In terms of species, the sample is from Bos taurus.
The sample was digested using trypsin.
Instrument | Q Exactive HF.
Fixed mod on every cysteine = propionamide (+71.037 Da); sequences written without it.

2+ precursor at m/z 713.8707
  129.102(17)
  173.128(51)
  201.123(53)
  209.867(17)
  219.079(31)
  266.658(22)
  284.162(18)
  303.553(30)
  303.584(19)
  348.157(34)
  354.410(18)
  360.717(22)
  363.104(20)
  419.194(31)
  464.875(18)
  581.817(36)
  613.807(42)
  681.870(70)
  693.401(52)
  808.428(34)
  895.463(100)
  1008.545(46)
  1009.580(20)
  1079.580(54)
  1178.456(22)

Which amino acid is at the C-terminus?
R (arginine).

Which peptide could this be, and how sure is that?
1. SIM[Oxidation]ALSDGGKLYR	very strong

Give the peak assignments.
895.46 (y8), 681.87 (p-CH4SO^2), 1079.58 (y10), 201.12 (b2), 693.40 (y6), 173.13 (a2), 1008.55 (y9), 613.81 (y11^2), 808.43 (y7), 348.16 (b3), 219.08 (internal M[Oxidation]A), 419.19 (b4), 284.16 (b3-CH4SO)

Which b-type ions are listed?
b2, b3 and b4.

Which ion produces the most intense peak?
The identity of the m/z 895.463 peak is y8: the last 8 residues (SDGGKLYR), charge 1+.

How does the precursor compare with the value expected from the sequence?
Calculated m/z 713.8716 implies an error of -1.2 ppm.

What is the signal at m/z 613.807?
The identity of the m/z 613.807 peak is y11^2: the last 11 residues (MALSDGGKLYR), charge 2+.